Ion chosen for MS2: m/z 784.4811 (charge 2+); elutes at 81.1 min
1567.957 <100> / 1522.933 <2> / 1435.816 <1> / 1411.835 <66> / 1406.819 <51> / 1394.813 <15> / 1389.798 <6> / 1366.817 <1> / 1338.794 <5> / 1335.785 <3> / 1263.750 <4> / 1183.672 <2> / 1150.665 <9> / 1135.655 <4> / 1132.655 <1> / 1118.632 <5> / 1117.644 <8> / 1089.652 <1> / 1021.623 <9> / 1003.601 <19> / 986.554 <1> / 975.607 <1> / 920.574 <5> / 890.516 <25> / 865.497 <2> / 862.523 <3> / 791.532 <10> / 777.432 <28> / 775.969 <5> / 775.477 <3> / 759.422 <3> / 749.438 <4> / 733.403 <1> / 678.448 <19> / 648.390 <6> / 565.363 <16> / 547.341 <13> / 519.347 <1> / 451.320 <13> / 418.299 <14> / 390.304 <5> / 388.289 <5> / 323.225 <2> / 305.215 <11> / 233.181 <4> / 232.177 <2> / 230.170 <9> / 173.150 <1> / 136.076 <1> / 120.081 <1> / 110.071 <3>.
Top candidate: [TMTpro]-LETEILNK[TMTpro], probability 0.99
PTMs: a TMTpro tag on the N-terminus and a TMTpro tag on K8
Elemental formula: C58[13C]14H124N12[15N]4O21
Calculated mass: 1566.9478 Da
Error: -0.1 ppm
Bond coverage: 7 of 7
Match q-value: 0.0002
Source protein: WD repeat-containing protein 44 (Wdr44, Q9R037)
Position in protein: 164-171
Organism: Rattus norvegicus
Observed mass: 1566.948 Da
Stretches of unproven order: none
What each peak is:
1567.957 → prec
777.432 → b4
890.516 → b5
678.448 → y3
1003.601 → b6
565.363 → y2
418.299 → b1
451.320 → y1
547.341 → b2
305.215 → cleaved tag
791.532 → y4
1021.623 → y6
1150.665 → y7
1117.644 → b7
648.390 → b3
390.304 → a1
920.574 → y5
775.969 → prec-NH3++
749.438 → a4
862.523 → a5
775.477 → prec-H2O++
759.422 → b4-H2O
519.347 → a2
1132.655 → y7-H2O
975.607 → a6
1089.652 → a7

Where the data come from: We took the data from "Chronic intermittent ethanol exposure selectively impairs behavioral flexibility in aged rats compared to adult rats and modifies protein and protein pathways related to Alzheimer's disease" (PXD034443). The sample originates from Rattus norvegicus. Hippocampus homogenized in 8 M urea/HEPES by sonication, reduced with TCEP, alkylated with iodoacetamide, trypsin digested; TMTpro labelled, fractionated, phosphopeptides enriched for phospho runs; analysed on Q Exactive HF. Experimental condition: material: hippocampus; time: young adult (8 weeks old at start); tmt mix: ethanol gavage and water gavage rats; fraction: 3. The digest was prepared with trypsin. Spectrometer: Q Exactive HF.